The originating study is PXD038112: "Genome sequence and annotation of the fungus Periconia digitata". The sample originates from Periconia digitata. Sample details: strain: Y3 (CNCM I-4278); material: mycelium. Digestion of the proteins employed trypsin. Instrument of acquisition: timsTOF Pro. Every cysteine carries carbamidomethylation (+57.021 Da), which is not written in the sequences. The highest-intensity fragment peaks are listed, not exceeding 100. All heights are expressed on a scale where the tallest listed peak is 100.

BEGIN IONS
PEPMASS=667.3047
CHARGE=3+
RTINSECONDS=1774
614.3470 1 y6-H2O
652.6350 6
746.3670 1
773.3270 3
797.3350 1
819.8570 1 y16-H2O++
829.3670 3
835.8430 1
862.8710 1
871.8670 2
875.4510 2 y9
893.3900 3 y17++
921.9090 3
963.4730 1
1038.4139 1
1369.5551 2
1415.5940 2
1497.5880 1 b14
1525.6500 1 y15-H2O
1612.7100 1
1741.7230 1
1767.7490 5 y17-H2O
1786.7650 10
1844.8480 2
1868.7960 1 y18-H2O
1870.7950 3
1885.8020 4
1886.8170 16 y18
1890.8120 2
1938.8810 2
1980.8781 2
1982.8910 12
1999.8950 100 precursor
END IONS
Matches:
1. ITELEGLQTSGADEITAAK with an iron(III) ion in place of three protons (+52.911 Da); the site is not settled, low, 40%